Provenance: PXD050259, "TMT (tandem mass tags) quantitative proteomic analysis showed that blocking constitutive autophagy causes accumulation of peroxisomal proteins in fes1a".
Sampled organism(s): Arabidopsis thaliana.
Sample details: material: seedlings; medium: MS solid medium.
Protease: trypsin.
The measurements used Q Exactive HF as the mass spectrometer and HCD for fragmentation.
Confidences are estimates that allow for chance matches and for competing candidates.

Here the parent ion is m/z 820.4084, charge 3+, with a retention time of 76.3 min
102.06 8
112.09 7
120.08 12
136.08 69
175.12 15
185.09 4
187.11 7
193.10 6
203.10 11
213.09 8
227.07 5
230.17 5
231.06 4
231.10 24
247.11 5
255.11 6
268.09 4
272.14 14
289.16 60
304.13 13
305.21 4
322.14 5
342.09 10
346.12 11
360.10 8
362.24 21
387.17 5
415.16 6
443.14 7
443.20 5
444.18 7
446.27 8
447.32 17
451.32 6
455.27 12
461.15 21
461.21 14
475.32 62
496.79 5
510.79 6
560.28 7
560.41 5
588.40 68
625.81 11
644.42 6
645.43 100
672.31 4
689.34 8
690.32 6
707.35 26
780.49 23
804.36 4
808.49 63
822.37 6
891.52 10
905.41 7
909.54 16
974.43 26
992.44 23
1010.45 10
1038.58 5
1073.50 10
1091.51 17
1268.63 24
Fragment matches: no assignments
Top hit: no reliable match
Observed mass: 2458.203 Da